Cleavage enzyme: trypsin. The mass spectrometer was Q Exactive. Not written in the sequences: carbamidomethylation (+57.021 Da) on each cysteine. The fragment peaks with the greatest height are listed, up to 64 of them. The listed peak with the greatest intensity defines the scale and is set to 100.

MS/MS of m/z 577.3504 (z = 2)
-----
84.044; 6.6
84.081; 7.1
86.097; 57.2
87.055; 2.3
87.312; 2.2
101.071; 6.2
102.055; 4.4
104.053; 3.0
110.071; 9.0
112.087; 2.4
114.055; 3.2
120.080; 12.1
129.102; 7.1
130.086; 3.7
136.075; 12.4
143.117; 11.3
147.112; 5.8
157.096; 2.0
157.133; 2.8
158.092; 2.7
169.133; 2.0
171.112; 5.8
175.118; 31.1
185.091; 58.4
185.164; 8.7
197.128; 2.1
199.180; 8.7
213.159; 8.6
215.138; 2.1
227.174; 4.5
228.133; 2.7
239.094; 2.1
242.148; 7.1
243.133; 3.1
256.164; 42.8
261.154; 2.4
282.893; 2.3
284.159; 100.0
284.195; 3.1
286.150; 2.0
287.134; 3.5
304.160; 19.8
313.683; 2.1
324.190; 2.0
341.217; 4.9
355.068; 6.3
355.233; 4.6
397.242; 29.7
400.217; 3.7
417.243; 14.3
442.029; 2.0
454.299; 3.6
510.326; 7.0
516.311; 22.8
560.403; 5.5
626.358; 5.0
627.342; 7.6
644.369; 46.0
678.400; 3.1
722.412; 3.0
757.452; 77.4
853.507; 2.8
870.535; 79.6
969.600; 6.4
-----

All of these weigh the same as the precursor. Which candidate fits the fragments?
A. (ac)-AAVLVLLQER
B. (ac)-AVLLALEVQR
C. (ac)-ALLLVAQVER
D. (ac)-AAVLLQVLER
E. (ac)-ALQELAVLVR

Option D, (ac)-AAVLLQVLER. Matches (b and y ions) = 9 for A, 4 for B, 3 for C, 13 for D and 2 for E.

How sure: very strong, 99%
Assignments:
84.04,imm E-H2O
86.10,imm L/I
101.07,imm Q
102.06,imm E
112.09,imm R-NH3
114.06,b1
143.12,int. AV-CO
157.10,a2
158.09,y1-NH3
171.11,int. AV
175.12,y1
185.09,b2
185.16,int. VL-CO
199.18,int. LL-CO
213.16,int. VL
215.14,int. LE-CO
227.17,int. LL
228.13,int. QV
242.15,int. LQ
243.13,int. LE
256.16,a3
284.16,b3
284.20,int. AVL
286.15,y2-H2O
287.13,y2-NH3
304.16,y2
313.68,y5-H2O++
341.22,int. LQV
355.23,int. LLQ
397.24,b4
400.22,y3-NH3
417.24,y3
454.30,int. VLLQ
510.33,b5
516.31,y4
626.36,y5-H2O
627.34,y5-NH3
644.37,y5
757.45,y6
853.51,y7-NH3
870.54,y7
969.60,y8